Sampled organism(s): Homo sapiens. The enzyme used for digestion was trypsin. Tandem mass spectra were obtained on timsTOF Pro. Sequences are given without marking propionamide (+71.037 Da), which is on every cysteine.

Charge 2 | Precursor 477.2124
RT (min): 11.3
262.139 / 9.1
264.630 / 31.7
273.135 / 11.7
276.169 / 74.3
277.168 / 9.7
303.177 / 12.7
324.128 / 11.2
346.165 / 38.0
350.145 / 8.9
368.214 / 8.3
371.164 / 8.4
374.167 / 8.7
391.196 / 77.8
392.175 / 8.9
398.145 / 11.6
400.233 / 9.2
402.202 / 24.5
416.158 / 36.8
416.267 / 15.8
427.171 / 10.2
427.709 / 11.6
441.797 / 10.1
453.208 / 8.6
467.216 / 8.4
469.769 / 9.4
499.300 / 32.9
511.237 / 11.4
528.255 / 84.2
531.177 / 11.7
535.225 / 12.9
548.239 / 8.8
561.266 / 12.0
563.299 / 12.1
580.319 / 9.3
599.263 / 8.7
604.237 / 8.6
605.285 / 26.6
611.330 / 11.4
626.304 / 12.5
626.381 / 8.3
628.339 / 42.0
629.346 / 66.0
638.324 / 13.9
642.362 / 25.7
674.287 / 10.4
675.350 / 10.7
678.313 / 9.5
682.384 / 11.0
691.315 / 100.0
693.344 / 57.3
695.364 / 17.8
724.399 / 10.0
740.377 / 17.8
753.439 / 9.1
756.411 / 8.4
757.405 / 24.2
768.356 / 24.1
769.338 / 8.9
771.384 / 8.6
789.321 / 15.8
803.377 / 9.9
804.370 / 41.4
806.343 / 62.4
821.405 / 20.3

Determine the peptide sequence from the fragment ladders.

A neutral mass of 952.410 Da follows from the precursor at m/z 477.2124 with charge 2+.

y ions, from the C-terminus, starting at water plus a proton (19.018):
y2 276.169: +257.151 = tentatively E + K, or R + T, order unknown
y3 391.196: +115.027 = D
y4 528.255: +137.059 = H
y5 691.315: +163.060 = Y
y6 806.343: +115.028 = D
Delta (MH+ - last y): 147.07 = F

From these steps alone: FDYHD(257.151 Da).

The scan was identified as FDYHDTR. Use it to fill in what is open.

TR accounts for the 257.151 gap (calc. 257.149).
Peptide mass: 952.404 Da (calculated).

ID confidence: 99%
What each peak is: y4++ 264.630, y2+ 276.169, y5++ 346.165, y3-NH3+ 374.167, y3+ 391.196, internal DYH 416.158, y4+ 528.255, y5-NH3+ 674.287, y5+ 691.315, y6-NH3+ 789.321, y6+ 806.343